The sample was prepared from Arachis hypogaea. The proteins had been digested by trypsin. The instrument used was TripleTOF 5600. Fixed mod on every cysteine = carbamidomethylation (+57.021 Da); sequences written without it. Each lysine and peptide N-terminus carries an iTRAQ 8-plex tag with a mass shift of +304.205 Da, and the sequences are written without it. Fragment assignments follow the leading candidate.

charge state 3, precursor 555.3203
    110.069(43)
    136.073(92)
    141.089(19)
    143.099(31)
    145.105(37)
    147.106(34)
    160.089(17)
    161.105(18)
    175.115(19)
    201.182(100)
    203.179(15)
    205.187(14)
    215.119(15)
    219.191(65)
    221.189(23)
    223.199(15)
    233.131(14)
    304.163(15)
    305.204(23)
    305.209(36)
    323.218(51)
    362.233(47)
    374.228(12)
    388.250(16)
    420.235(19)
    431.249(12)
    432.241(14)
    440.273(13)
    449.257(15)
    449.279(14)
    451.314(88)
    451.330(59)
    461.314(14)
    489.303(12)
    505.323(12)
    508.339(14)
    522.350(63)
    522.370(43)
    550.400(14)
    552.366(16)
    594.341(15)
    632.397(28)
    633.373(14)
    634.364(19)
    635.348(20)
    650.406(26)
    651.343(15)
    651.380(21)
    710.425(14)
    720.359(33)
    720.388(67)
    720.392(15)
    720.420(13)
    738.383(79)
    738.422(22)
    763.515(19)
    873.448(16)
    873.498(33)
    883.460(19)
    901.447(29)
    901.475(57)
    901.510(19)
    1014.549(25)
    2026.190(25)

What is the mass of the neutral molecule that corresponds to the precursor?
A neutral mass of 1662.939 Da follows from (m/z − 1.00728) × 3.

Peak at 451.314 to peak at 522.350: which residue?
It works out to 71.036, which fits alanine (A) (residue mass 71.037).

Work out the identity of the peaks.
136.07 (Y immonium), 451.31 (y1), 738.38 (b5), 522.35 (y2), 305.21 (cleaved tag), 901.45 (b6), 632.40 (y3-18), 650.41 (y3), 420.24 (y9^3), 873.45 (a6), 505.32 (y2-17)

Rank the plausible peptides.
TTSGSYLQAK 99%